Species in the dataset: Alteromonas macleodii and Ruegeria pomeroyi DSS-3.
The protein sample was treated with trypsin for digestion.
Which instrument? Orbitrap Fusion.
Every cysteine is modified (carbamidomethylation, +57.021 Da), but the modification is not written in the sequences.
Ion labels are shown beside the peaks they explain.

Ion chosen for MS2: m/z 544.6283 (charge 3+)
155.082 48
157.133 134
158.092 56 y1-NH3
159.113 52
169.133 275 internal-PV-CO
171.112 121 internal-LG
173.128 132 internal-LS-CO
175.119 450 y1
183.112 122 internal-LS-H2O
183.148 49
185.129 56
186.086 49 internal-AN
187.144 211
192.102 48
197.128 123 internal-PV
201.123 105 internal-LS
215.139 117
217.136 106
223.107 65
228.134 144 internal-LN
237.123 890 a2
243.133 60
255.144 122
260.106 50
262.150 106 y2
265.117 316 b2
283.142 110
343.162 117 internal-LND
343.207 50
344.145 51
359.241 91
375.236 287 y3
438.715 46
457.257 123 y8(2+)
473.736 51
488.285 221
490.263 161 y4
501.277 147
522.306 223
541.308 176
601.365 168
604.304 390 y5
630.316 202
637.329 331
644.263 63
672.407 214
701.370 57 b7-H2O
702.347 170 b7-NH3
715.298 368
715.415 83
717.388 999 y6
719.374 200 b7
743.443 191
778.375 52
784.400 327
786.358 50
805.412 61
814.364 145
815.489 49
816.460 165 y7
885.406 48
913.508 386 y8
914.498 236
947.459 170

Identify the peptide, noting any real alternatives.
TYLGVANPVLNDLSR (confidence 99%)
Likely also present: ADRDDAAVAAALEALR, charge 3, m/z 543.29; its peaks: 359.24 [y3], 488.29 [y4], 601.37 [y5], 644.26 [b6], 672.41 [y6], 715.30 [b7], 743.44 [y7], 814.36 [b8], 885.41 [b9]